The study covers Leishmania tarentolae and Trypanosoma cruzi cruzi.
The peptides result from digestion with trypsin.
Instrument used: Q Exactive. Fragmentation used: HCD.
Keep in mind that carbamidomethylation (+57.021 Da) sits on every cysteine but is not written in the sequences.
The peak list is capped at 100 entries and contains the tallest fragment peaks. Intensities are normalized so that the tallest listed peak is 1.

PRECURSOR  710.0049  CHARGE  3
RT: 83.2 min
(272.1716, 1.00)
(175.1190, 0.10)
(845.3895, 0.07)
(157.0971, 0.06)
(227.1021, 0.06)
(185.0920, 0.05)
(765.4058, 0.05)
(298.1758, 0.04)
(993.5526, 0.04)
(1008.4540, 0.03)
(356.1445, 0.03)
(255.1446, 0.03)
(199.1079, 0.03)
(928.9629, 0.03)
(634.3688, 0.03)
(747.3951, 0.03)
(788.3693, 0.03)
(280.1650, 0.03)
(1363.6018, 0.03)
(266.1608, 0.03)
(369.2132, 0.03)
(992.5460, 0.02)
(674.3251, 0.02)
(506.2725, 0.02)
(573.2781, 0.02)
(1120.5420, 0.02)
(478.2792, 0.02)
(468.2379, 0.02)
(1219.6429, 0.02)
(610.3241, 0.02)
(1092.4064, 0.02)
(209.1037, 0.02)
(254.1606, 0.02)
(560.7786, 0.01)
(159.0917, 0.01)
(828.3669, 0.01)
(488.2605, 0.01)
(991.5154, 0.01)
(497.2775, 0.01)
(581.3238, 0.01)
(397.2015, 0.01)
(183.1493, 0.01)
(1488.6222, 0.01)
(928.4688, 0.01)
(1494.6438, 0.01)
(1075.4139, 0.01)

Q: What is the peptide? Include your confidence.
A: SPLAHKMPEEYGNTWDPR
Confidence in the match: 99%

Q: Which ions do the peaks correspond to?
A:
a2: 157.0971
imm(W): 159.0917
y1: 175.1190
b2: 185.0920
internal-PE-CO: 199.1079
internal-AH: 209.1037
internal-PE: 227.1021
y2-H2O: 254.1606
y2-NH3: 255.1446
internal-HK: 266.1608
y2: 272.1716
b3-H2O: 280.1650
b3: 298.1758
internal-PEE: 356.1445
b4: 369.2132
internal-HKM: 397.2015
internal-AHKM: 468.2379
a5: 478.2792
b5-H2O: 488.2605
b5: 506.2725
b10++: 560.7786
y4: 573.2781
b6: 634.3688
y5: 674.3251
b7-H2O: 747.3951
b7: 765.4058
y6: 788.3693
y7-NH3: 828.3669
y7: 845.3895
y8: 1008.4540
b10: 1120.5420
y11: 1363.6018
y12: 1494.6438

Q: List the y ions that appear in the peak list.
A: y1, y2, y4, y5, y6, y7, y8, y11 and y12.

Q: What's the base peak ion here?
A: The signal at m/z 272.1716 corresponds to y2, namely the last 2 residues (PR), charge 1+.

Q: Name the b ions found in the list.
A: b2, b3, b4, b5, b6, b7 and b10.